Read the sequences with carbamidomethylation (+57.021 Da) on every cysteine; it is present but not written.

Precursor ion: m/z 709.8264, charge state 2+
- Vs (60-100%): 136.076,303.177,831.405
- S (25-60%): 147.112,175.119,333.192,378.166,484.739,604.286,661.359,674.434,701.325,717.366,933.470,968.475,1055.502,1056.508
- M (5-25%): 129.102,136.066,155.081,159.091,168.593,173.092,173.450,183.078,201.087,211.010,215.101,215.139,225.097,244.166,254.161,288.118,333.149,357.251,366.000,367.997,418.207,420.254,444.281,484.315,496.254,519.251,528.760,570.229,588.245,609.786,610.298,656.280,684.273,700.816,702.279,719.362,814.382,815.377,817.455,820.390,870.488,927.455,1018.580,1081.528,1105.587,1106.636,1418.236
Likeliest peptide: EAYSHNLWDGAR
Confidence in the match: 99%
Other candidates: none in contention
Monoisotopic mass: 1417.6375 Da
Mass error: +0.5 ppm
Share of listed intensity explained: 51%
Backbone bonds with an ion: 9 of 11
Measured neutral mass: 1417.638 Da
Residues the ladder does not order: E1-A2, G10-A11
Interpreted peaks: 136.076 imm. Y, 159.091 imm. W, 173.092 a2, 175.119 y1, 183.078 b2-H2O, 201.087 b2, 225.097 int. SH, 303.177 y3, 418.207 y4, 484.739 y8 2+, 519.251 y9-H2O 2+, 570.229 b5-H2O, 588.245 b5, 604.286 y5, 609.786 y10 2+, 684.273 b6-H2O, 700.816 p-H2O 2+, 701.325 p-NH3 2+, 702.279 b6, 717.366 y6, 814.382 y7-NH3, 815.377 b7, 831.405 y7, 968.475 y8, 1055.502 y9

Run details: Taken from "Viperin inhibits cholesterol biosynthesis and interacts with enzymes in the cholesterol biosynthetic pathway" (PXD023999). Source organism: Homo sapiens. The study asks how the antiviral protein viperin affects cholesterol biosynthesis and which proteins it binds. FLAG-tagged viperin or empty vector was expressed in HEK293T cells, and anti-FLAG immunoprecipitates were analysed by label-free proteomics in triplicate to define the viperin interactome. Experimental condition: strain: HEK293T; material: cells; genotype: 3x-FLAG-viperin overexpression; treatment: anti-FLAG pull-down; extract: anti-FLAG immunoprecipitation. The digestion used trypsin. Note that the data were acquired on Orbitrap Fusion with HCD fragmentation.